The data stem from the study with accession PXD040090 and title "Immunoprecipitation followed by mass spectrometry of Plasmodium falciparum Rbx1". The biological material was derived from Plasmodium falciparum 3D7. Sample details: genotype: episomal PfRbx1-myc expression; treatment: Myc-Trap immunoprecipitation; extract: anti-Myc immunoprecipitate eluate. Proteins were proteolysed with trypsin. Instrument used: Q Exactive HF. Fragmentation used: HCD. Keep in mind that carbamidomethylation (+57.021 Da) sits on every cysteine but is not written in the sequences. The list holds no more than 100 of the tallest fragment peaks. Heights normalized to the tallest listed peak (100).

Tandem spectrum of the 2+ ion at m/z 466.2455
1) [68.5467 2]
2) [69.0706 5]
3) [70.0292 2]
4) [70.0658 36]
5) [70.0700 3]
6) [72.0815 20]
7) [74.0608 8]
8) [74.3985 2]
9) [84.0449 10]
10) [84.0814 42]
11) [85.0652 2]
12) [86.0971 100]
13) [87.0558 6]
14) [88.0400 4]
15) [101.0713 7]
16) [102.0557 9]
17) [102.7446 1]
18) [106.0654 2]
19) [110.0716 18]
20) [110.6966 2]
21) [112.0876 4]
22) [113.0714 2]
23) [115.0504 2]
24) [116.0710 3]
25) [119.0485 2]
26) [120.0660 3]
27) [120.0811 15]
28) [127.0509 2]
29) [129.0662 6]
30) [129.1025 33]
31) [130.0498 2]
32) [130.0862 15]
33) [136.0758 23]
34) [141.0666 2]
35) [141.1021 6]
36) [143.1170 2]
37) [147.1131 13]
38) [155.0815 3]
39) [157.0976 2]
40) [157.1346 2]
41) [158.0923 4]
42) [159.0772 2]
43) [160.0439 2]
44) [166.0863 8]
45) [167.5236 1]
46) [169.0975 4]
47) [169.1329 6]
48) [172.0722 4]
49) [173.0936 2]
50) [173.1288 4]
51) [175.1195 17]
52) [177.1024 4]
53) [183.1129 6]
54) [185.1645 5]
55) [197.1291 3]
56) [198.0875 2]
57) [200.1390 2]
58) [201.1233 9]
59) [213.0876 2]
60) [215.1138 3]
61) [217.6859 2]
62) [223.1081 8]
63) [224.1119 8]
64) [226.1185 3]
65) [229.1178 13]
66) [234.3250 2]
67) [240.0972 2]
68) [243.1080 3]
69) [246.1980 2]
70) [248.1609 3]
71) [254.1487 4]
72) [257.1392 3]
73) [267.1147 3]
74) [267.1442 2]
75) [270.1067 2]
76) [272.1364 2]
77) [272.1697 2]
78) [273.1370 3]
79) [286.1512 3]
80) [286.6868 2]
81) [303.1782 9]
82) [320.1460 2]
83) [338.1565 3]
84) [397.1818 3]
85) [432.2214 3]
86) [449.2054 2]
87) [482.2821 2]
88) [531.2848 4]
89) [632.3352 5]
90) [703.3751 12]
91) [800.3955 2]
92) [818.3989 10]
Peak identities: [(72.0815, "V immonium"), (74.0608, "T immonium"), (84.0449, "E-H2O immonium"), (86.0971, "L/I immonium"), (88.0400, "D immonium"), (101.0713, "Q immonium"), (102.0557, "E immonium"), (112.0876, "R-NH3 immonium"), (158.0923, "y1-NH3+"), (175.1195, "y1+"), (201.1233, "a2+"), (229.1178, "b2+"), (257.1392, "y4-H2O++"), (286.1512, "y2-NH3+"), (303.1782, "y2+"), (432.2214, "y3+"), (531.2848, "y4+"), (632.3352, "y5+"), (703.3751, "y6+"), (800.3955, "y7-H2O+"), (818.3989, "y7+")]
Ranking:
1) IDATVEQR	near certain, 99%
Modifications: none | Elemental formula: C38H66N12O15 | Monoisotopic mass: 930.4771 Da | Protein match: protein disulfide-isomerase (PF3D7_1134100, Q8II23) | Protein positions: 223-230 | Taxon: Plasmodium falciparum | Measured neutral mass: 930.476 Da